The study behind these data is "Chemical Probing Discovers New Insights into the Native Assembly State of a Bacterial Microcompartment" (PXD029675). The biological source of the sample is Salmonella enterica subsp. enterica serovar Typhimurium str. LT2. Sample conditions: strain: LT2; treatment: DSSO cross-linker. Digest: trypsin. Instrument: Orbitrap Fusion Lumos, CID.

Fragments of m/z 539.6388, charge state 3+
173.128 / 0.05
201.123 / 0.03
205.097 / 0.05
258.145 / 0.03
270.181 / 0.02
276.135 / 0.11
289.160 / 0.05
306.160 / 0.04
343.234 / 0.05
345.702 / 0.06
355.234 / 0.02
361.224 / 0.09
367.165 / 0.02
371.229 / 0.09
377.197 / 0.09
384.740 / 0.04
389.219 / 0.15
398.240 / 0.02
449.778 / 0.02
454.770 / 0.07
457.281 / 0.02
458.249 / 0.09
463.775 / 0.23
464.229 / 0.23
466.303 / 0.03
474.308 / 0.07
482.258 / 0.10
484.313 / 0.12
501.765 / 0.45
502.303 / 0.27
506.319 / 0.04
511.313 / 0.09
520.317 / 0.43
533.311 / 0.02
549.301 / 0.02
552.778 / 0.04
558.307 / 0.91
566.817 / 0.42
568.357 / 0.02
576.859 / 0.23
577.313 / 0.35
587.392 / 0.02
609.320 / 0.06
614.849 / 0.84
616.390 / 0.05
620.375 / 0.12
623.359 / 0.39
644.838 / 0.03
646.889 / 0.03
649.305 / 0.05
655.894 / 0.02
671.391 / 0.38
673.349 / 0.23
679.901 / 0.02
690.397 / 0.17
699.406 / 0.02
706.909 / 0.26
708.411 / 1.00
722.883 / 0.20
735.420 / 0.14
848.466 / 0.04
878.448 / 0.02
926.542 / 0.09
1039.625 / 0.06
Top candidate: FGALLLSPADTDKLR
ID confidence: firm
Runners-up: none in contention
Modifications: none
Precursor mass error: +0.7 ppm
Intensity explained: 41%
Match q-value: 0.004
Observed mass: 1615.895 Da
Order not fixed by the main ion series: P8-R15
Peak annotations: b2 at 205.097, b3 at 276.135, internal GALL at 355.234, a4 at 361.224, b4 at 389.219, y8^2 at 458.249, a5 at 474.308, y9^2 at 501.765, b5 at 502.303, y10-H2O^2 at 549.301, y10^2 at 558.307, y11^2 at 614.849, y12^2 at 671.391, y13^2 at 706.909, y14^2 at 735.420